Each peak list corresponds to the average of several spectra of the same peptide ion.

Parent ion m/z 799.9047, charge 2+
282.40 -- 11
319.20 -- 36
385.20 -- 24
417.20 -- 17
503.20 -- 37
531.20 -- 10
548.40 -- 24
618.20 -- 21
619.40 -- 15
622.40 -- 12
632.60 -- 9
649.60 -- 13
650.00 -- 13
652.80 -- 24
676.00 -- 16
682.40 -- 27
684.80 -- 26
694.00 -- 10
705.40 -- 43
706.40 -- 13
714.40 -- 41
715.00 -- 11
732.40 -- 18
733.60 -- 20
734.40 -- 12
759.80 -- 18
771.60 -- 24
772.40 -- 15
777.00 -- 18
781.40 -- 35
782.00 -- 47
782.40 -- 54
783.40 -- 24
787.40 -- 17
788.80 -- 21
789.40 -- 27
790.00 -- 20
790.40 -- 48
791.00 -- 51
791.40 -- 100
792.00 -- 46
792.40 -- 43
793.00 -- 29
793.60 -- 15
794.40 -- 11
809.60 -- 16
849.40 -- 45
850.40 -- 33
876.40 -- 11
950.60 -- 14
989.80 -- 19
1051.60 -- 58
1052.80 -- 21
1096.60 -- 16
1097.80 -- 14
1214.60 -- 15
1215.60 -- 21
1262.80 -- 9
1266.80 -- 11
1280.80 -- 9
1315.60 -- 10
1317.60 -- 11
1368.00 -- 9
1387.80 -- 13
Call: VIATYTTGSSDALSGR
Est. probability: 99%
PTMs: none
Theoretical neutral mass: 1597.7948 Da
Intensity explained: 35%
Backbone bonds with an ion: 11 of 15
Ion assignments:
319.20  y3
503.20  y5
618.20  y6
705.40  y7
792.40  y8
849.40  y9
950.60  y10
1051.60  y11
1214.60  y12
1315.60  y13
694.00  y14++
385.20  b4
548.40  b5
1096.60  b11
1280.80  b13
732.40  b7-H2O
789.40  b8-H2O
876.40  b9-H2O
649.60  b6 or y13-H2O++
791.00  precursor-H2O++
706.40  y7 13C

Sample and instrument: The material is from Danio rerio. Dissociation method: CID. Fragment tolerance: 0.5 m/z.